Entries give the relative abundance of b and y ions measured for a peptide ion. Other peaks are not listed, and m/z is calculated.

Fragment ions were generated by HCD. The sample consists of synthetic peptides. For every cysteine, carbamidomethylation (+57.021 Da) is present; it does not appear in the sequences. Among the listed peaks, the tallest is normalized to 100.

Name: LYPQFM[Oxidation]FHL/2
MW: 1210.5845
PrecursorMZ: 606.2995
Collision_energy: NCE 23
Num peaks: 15
132.102 1 y1
269.161 1 y2
277.155 9 b2
374.207 1 b3
416.229 1 y3
419.699 1 y6++
468.226 100 y7++
502.266 1 b4
540.752 1 b8++
549.758 3 y8++
563.265 1 y4
710.333 3 y5
838.392 1 y6
935.444 27 y7
1098.508 1 y8

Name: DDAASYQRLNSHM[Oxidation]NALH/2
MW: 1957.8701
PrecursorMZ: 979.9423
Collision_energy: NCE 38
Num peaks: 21
156.077 100 y1
231.061 21 b2
269.161 16 y2
302.098 31 b3
340.198 5 y3
373.135 10 b4
454.241 5 y4
460.167 4 b5
601.276 2 y5
611.278 2 b11++
623.231 1 b6
679.808 13 b12++
753.326 4 b13++
810.347 6 b14++
845.866 2 b15++
907.390 7 b8
939.410 2 y8
1020.474 4 b9
1134.517 11 b10
1221.549 15 b11
1358.608 5 b12

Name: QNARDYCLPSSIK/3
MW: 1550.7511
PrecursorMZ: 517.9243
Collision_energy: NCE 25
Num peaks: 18
147.113 12 y1
243.109 2 b2
266.160 16 y5++
322.703 4 y6++
347.229 2 y3
374.672 10 b6++
434.261 5 y4
454.688 7 b7++
511.230 3 b8++
531.314 100 y5
644.398 16 y6
655.332 18 y11++
703.330 2 b12++
712.354 17 y12++
748.337 6 b6
804.428 7 y7
908.368 4 b7
1021.452 2 b8